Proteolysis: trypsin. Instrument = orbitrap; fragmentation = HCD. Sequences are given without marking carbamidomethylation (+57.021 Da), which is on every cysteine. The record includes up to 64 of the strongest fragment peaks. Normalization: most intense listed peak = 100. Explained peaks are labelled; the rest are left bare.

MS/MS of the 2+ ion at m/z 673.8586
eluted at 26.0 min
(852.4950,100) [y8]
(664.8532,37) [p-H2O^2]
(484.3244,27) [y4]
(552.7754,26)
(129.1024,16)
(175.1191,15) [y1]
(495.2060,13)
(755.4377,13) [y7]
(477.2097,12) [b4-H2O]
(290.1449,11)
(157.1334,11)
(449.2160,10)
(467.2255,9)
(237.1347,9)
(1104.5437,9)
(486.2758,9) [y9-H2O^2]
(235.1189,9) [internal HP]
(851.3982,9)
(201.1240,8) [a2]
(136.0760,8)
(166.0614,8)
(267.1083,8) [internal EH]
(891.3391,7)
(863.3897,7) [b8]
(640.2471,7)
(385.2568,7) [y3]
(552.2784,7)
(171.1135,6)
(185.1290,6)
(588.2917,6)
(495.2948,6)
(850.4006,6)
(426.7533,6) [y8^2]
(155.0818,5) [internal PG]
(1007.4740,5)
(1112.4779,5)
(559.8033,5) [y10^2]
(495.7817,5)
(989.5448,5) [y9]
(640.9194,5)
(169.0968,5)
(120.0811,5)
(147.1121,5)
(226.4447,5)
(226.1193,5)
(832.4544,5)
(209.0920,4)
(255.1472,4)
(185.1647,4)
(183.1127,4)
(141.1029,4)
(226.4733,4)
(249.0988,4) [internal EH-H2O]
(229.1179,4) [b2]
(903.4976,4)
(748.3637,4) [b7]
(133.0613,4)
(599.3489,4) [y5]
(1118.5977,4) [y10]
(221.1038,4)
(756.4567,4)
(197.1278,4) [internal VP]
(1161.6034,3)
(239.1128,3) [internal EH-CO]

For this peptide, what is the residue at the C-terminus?
Arginine, symbol R.

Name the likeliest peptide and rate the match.
EVEHPGVDVPLR
How sure: 99%
Alternatives: none

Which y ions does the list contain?
y1, y3, y4, y5, y7, y8, y9 and y10.